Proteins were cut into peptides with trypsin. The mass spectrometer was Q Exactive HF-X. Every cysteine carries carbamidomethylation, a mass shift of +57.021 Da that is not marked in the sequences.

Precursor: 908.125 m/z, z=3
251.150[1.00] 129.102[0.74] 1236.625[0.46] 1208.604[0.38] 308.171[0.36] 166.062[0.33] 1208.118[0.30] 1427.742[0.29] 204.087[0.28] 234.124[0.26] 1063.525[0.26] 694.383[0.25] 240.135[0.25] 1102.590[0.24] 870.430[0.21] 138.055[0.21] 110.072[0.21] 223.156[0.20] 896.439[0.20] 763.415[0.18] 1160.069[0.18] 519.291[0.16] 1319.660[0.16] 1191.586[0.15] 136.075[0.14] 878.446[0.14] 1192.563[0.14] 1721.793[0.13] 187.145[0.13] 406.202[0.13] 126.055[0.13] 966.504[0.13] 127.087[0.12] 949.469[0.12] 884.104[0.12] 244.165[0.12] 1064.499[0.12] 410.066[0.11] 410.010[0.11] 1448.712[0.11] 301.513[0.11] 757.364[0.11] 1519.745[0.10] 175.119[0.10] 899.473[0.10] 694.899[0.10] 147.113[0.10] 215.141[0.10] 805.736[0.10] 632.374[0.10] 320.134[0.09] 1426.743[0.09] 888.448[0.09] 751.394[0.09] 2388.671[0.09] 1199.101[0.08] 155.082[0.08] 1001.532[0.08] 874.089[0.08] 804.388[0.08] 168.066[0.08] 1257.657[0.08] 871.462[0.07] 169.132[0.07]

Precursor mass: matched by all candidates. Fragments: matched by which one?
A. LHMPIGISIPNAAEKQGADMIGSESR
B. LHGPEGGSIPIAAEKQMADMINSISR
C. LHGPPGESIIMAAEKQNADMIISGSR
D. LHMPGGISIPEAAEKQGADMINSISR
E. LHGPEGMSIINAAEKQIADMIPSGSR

LHGPPGESIIMAAEKQNADMIISGSR (C). b and y ions matched in the spectrum: 3 for A, 5 for B, 18 for C, 8 for D and 6 for E.

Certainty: 99%
Assignments:
- 251.150: b2
- 1236.625: y24(2+)
- 308.171: b3
- 1208.118: y23(2+)
- 1063.525: y10
- 870.430: b9-H2O
- 110.072: immonium H
- 223.156: a2
- 763.415: y7
- 519.291: y5
- 1319.660: y12
- 1191.586: y11
- 878.446: y8
- 406.202: y4
- 127.087: internal GP-CO
- 949.469: y9
- 1448.712: y13
- 757.364: b8-H2O
- 1519.745: y14
- 175.119: y1
- 805.736: y23(3+)
- 632.374: y6
- 888.448: b9
- 1199.101: y23-H2O(2+)
- 155.082: internal GP
- 1001.532: b10